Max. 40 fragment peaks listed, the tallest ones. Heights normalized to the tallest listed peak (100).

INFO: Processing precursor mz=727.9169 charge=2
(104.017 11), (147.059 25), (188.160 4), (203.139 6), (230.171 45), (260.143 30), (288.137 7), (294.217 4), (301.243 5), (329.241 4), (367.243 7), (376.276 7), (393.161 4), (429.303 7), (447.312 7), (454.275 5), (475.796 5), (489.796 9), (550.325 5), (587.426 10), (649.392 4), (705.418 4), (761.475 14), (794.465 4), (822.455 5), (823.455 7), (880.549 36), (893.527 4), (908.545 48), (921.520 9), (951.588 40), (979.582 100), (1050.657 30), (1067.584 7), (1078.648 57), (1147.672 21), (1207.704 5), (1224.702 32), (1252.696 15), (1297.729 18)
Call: (tmt)-K(tmt)C(pam)FAVC(pam)LA (confidence 99%)
Mass error: +0.1 ppm | Matched intensity: 71% | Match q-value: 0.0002 | Protein: Vesicle transport protein SFT2B (Sft2d2, Q8VD57) | Position in protein: 152-159 | Protein's organism: Mus musculus | Precursor neutral mass: 1453.819 Da | Residues the ladder does not order: L7-A8
Fragment ions:
m/z 203.139: y2 +LA
m/z 587.426: b1 +(tmt)-K(tmt)
m/z 761.475: b2 +C(pam)
m/z 908.545: b3 +F
m/z 979.582: b4 +A
m/z 1078.648: b5 +V
m/z 1252.696: b6 +C(pam)
m/z 880.549: a3
m/z 951.588: a4
m/z 1050.657: a5
m/z 1224.702: a6
m/z 260.143: internal C(pam)L-CO
m/z 288.137: internal C(pam)L
m/z 393.161: internal C(pam)FA
m/z 230.171: whole tag

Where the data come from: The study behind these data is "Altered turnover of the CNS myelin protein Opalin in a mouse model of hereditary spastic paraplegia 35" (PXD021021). Sample species: Mus musculus. The sample: material: brain myelin; mixed conditions: wild type and FA2H knockout at 6, 13 and 17 months. Enzyme used for proteolysis: trypsin. For these measurements the instrument was LTQ Orbitrap Velos. Where isotope peaks gave a fragment's charge, it was converted to its singly charged m/z.